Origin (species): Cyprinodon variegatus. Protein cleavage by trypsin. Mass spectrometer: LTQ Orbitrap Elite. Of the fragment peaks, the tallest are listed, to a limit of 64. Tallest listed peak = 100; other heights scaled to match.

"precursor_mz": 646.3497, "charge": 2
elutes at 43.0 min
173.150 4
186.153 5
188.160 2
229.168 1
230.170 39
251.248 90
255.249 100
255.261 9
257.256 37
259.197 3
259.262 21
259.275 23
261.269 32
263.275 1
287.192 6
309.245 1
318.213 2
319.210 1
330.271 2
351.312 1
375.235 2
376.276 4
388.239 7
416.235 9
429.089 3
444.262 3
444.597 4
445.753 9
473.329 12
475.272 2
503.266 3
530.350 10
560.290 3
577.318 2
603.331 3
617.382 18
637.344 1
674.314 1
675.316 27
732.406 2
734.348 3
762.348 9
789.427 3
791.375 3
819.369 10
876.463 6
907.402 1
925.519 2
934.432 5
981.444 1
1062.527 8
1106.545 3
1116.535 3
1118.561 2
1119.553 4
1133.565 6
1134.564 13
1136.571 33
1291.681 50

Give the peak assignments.
376.276 y1 +K(tmt), 473.329 y2 +P, 530.350 y3 +G, 617.382 y4 +S, 732.406 y5 +D, 789.427 y6 +G, 876.463 y7 +S, 287.192 b1 +(tmt)-G, 416.235 b2 +E, 503.266 b3 +S, 560.290 b4 +G, 675.316 b5 +D, 762.348 b6 +S, 819.369 b7 +G, 259.197 a1, 388.239 a2, 475.272 a3, 734.348 a6, 791.375 a7, 637.344 p-H2O++, 230.170 cleaved tag

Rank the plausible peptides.
(tmt)-GESGDSGPK(tmt)
Confidence: almost certain

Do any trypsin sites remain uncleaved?
None were missed.